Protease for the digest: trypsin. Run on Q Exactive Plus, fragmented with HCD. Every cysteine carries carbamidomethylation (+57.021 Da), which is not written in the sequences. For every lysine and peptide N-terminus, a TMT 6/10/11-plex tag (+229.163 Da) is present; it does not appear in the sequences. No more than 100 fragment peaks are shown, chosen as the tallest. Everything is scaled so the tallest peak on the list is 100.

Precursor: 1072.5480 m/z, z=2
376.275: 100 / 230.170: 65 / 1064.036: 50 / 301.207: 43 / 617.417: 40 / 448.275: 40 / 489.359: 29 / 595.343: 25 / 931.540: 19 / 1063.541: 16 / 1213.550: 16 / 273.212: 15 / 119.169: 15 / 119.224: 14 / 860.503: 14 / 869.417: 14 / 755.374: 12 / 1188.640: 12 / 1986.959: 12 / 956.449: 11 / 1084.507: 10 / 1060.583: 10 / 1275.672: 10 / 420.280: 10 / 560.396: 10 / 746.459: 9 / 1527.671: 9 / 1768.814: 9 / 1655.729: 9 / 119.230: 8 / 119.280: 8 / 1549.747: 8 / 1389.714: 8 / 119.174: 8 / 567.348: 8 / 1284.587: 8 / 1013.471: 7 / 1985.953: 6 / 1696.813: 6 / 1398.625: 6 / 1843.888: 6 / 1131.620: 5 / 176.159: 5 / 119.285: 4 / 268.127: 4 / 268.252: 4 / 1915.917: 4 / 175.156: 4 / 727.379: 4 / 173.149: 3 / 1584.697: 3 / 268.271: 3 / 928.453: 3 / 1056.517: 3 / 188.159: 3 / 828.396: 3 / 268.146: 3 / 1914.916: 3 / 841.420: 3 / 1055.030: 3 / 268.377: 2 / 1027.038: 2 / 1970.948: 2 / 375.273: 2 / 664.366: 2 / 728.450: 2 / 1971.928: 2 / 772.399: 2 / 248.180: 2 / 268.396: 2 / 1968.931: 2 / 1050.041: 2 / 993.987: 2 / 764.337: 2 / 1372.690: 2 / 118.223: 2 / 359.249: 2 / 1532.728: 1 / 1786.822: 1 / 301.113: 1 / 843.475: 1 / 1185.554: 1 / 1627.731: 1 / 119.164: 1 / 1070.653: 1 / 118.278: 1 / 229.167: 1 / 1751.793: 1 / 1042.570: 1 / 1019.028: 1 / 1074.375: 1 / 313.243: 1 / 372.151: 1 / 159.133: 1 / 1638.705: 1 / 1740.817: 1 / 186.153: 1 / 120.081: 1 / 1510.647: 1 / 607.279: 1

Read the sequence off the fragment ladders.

The precursor has m/z 1072.5480 and charge 2+, which gives a neutral mass of 2143.081 Da.

y ladder, starting at 19.018 for water plus a proton, read from the C-terminus:
y1 376.275: +357.257 = K(+229.16)
y2 489.359: +113.084 = L/I
y3 560.396: +71.037 = A
y4 617.417: +57.021 = G
y5 746.459: +129.042 = E
y6 860.503: +114.044 = N
y7 931.540: +71.037 = A
y8 1060.583: +129.043 = E
y9 1131.620: +71.037 = A
y10 1188.640: +57.020 = G
y11 1275.672: +87.032 = S
y12 1389.714: +114.042 = N
y13 1549.747: +160.033 = C(+57.02)
y14 1696.813: +147.066 = F
y15 1843.888: +147.075 = F
Last y ion to whole peptide (MH+): 300.20 = A with the terminal +229.16

b ions: N-terminus first, starting mass one proton (1.007):
b1 301.207: +300.200 = A with the terminal +229.16
b2 448.275: +147.068 = F
b3 595.343: +147.068 = F
b4 755.374: +160.031 = C(+57.02)
b5 869.417: +114.043 = N
b6 956.449: +87.032 = S
b7 1013.471: +57.022 = G
b8 1084.507: +71.036 = A
b9 1213.550: +129.043 = E
b10 1284.587: +71.037 = A
b11 1398.625: +114.038 = N
b12 1527.671: +129.046 = E
b13 1584.697: +57.026 = G
b14 1655.729: +71.032 = A
b15 1768.814: +113.085 = L/I
Gap between the last b ion and the whole peptide (MH+, less water): 357.26 = K(+229.16)

With a calculated mass of 2143.077 Da, AFFCNSGAEANEGAIK is the matched peptide. The masses do not tell L from I, so that choice is not read from the ladders.

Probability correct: 99%
Assigned peaks:
y1	376.28
y2	489.36
y3	560.40
y4	617.42
y5	746.46
y6	860.50
y7	931.54
y8	1060.58
y9	1131.62
y10	1188.64
y11	1275.67
y12	1389.71
y13	1549.75
y14	1696.81
y15	1843.89
b1	301.21
b2	448.28
b3	595.34
b4	755.37
b5	869.42
b6	956.45
b7	1013.47
b8	1084.51
b9	1213.55
b10	1284.59
b11	1398.63
b12	1527.67
b13	1584.70
b14	1655.73
b15	1768.81
y1-NH3	359.25
y5-H2O	728.45
y6-NH3	843.48
y8-H2O	1042.57
y12-NH3	1372.69
y13-NH3	1532.73
b12-NH3	1510.65
b14-NH3	1638.71
b15-NH3	1751.79
a1	273.21
a2	420.28
a3	567.35
a4	727.38
a5	841.42
a6	928.45
a8	1056.52
a9	1185.55
a14	1627.73
a15	1740.82
prec-H2O(2+)	1063.54
prec-NH3(2+)	1064.04
internal NEG	301.11
internal ANEG	372.15
imm(F)	120.08
tag ion	230.17